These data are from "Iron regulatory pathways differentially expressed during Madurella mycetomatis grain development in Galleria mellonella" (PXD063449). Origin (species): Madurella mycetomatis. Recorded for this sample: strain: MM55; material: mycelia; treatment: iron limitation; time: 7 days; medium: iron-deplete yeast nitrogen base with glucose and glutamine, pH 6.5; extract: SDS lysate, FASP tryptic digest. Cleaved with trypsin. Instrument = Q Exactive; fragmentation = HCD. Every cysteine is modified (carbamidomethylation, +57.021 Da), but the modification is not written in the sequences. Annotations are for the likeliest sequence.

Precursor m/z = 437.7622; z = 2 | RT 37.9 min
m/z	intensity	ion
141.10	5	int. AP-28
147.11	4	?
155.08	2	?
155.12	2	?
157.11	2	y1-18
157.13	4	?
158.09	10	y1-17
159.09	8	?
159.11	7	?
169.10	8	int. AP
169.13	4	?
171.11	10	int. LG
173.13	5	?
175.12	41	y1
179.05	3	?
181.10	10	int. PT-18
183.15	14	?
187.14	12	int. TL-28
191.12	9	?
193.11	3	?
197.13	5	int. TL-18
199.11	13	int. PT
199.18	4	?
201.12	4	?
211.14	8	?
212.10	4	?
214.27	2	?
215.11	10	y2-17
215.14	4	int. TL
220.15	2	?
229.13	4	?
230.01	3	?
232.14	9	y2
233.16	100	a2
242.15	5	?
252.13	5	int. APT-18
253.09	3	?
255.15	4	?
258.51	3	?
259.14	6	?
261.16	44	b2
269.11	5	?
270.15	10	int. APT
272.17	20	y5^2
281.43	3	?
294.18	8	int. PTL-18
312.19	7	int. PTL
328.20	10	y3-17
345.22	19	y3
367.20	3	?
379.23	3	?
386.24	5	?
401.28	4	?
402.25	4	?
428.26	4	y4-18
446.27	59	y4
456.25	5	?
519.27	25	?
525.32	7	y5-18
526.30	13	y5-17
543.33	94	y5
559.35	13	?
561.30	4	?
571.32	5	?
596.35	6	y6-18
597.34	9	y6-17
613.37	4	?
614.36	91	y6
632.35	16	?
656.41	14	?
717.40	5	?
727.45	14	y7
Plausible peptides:
#1 FLAPTLGR	confident, 99%
PTMs: none; Bonds covered: 7 of 7; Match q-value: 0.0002; Protein match: Protein YOP1 (MMYC01_201445, A0A175W4R3); Taxon: Madurella mycetomatis; Neutral mass: 873.510 Da; Cleavage: one end was not made by the enzyme